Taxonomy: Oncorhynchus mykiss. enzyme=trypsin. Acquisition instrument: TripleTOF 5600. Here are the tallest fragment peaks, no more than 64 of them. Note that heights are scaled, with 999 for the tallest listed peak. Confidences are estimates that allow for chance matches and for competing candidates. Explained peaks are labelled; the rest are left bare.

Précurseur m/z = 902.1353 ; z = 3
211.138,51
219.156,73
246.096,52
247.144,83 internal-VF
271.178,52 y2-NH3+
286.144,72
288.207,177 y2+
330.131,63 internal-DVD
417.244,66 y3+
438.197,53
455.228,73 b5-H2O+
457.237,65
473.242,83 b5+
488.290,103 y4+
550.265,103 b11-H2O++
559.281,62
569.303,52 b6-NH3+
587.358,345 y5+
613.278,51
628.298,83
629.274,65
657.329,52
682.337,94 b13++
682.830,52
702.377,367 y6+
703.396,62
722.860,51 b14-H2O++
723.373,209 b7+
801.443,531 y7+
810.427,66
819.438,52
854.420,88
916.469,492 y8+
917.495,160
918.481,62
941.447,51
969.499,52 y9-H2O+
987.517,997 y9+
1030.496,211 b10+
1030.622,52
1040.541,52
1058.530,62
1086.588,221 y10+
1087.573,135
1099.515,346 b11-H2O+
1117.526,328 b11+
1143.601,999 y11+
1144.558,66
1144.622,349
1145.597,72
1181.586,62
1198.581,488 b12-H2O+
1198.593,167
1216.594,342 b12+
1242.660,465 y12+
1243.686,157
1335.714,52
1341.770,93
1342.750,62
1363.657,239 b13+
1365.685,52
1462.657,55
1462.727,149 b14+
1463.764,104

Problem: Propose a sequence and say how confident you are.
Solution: SASNLIHSGYSVFVVGVADVDVAELR [99%]